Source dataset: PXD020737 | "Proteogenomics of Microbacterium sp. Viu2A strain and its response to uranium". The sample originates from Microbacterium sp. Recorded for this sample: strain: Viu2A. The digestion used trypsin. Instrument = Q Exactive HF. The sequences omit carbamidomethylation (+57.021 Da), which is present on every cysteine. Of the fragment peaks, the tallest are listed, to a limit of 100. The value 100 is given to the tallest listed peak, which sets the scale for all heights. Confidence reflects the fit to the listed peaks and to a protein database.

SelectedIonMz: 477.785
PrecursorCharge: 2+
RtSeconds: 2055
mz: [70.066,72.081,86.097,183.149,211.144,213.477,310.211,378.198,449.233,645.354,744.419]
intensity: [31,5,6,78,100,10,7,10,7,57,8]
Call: PIVPVASSGK - 0.90
Modified residues: none; Molecular formula: C43H75N11O13; Calculated monoisotopic mass: 953.5546 Da; Explained intensity: 97%; Bond coverage: 4 of 9
Peak labels:
70.066: imm(P)
72.081: imm(V)
86.097: imm(L/I)
183.149: a(2)
211.144: b(2)
310.211: b(3)
378.198: y(4)
449.233: y(5)
645.354: y(7)
744.419: y(8)